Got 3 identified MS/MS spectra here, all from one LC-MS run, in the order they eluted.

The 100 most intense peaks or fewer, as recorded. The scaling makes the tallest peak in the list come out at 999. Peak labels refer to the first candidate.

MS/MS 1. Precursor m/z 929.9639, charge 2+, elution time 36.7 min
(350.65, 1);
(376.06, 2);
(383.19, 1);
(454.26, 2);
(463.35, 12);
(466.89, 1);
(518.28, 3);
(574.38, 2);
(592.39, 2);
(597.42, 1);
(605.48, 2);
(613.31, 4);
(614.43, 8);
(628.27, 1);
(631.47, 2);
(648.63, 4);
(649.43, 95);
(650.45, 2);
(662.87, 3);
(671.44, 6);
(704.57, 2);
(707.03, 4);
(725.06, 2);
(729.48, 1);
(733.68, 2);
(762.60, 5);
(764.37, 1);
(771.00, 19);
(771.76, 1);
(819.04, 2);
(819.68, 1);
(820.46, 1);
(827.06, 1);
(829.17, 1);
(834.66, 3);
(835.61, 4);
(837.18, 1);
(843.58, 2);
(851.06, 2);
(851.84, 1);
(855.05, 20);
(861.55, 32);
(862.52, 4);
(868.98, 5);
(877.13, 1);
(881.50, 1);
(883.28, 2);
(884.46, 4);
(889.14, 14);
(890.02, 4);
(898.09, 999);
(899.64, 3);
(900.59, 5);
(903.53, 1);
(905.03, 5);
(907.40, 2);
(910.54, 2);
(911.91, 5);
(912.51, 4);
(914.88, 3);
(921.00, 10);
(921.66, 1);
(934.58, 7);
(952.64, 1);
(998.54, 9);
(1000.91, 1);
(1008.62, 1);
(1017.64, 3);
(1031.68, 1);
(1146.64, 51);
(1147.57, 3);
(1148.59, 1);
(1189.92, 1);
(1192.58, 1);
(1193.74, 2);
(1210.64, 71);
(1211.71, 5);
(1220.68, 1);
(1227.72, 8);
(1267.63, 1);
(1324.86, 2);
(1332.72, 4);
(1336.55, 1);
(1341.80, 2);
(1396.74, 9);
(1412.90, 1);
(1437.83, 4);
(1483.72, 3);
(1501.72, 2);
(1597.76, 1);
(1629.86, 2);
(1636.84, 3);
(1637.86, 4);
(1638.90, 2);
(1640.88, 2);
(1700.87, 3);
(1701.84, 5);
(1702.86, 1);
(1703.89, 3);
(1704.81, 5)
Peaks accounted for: 649.43 y4 | 861.55 y6 +PD | 1210.64 b10 | 650.45 y4 isotope | 862.52 y6 isotope | 1211.71 b10 isotope
ID: (+42.01)-M(+15.99)EQANPLRPDGESK(+229.16) 90%

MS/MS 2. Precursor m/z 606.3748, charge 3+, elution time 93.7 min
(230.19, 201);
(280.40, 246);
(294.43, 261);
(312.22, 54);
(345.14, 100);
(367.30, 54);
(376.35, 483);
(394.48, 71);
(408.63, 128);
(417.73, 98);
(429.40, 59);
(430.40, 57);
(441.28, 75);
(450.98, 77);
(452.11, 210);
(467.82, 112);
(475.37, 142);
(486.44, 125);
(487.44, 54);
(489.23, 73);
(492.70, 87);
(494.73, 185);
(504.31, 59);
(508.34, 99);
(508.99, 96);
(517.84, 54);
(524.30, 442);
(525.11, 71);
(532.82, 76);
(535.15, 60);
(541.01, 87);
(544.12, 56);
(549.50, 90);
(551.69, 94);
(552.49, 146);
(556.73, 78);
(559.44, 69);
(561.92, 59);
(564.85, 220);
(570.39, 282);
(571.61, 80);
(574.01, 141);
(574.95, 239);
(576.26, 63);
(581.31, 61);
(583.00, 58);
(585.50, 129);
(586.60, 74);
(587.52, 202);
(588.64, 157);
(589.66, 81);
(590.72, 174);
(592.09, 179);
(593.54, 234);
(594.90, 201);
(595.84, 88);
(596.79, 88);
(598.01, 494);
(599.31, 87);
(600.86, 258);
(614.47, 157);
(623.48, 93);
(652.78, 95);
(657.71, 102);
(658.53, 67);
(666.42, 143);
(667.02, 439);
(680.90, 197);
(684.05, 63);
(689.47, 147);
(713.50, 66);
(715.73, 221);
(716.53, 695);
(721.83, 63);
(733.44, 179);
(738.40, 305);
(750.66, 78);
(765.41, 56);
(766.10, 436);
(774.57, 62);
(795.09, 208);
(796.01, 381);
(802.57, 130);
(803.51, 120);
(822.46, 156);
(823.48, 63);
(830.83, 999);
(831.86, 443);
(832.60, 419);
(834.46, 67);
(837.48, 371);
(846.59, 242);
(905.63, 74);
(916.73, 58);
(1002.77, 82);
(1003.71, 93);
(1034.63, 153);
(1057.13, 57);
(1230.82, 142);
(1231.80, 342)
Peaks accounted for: 486.44 y4 | 614.47 y5 +Q | 802.57 y7 +ST | 1002.77 y9 +SL | 1230.82 y11 +PM | 587.52 b1 +(+229.16)-K(+229.16) | 294.43 b1(2+) | 452.11 b4(2+) +PMS | 508.34 b5(2+) +L | 551.69 b6(2+) +S | 765.41 b10(2+) | 822.46 b11(2+) +L | 593.54 b7-18(2+) | 559.44 a1 | 666.42 b8(2+) or b2-18 | 487.44 y4 isotope
ID: (+229.16)-K(+229.16)PMSLSTQVVLR 99%

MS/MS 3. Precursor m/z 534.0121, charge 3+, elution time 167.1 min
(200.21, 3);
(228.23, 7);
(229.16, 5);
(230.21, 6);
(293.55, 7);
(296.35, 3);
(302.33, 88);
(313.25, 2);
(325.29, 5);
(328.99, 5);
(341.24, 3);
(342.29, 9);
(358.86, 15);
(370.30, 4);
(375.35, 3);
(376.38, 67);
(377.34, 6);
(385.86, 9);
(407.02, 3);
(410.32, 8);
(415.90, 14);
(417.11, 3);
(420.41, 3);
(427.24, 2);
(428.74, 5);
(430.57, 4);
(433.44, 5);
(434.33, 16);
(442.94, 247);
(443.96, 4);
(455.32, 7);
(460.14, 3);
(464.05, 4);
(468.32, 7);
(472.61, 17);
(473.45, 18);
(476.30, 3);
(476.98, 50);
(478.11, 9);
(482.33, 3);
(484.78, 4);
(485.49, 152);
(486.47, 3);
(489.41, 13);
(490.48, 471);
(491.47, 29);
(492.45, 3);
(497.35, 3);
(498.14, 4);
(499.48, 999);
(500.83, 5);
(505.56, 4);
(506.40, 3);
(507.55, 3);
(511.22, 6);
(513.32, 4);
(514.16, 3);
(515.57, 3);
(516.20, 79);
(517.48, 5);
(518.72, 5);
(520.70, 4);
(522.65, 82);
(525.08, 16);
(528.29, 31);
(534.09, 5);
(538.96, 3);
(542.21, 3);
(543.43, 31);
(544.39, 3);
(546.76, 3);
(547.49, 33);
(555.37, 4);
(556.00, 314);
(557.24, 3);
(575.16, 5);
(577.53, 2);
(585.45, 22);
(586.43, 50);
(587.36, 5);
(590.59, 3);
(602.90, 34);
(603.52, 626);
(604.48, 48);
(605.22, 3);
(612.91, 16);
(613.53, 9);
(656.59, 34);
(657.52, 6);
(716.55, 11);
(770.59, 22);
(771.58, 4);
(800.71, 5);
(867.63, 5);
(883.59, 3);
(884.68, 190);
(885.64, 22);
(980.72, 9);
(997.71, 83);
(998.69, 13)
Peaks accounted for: 376.38 y1 +K(+229.16) | 490.48 y2 +N | 603.52 y3 +I | 302.33 y3(2+) | 543.43 b3 +(+229.16)-SLI | 656.59 b4 +L | 770.59 b5 +N | 884.68 b6 +N | 442.94 b6(2+) | 997.71 b7 +I | 499.48 b7(2+) | 556.00 b8(2+) +I | 585.45 y3-18 | 528.29 p-18(3+) | 377.34 y1 isotope | 491.47 y2 isotope | 544.39 b3 isotope | 604.48 y3 isotope | 657.52 b4 isotope | 771.58 b5 isotope | 885.64 b6 isotope | 998.69 b7 isotope
ID: (+229.16)-SLILNNIINK(+229.16) 99%

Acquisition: Taxon: Homo sapiens. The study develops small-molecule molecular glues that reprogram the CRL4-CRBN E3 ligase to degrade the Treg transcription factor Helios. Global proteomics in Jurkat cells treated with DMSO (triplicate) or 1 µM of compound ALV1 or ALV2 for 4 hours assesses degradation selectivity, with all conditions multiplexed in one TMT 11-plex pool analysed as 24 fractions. Sample conditions: run type: fraction series; strain: Jurkat; material: cells; health: T-cell acute lymphoblastic leukemia cell line; time: 4 hours; tmt channels: vehicle (DMSO) x3, ALV1 1 µM, ALV2 1 µM; fraction: 18. Proteolytic enzyme: trypsin. Fragment spectra were generated by CID and measured on Orbitrap Fusion Lumos. Fragment masses are of low resolution, good to about 0.5 m/z.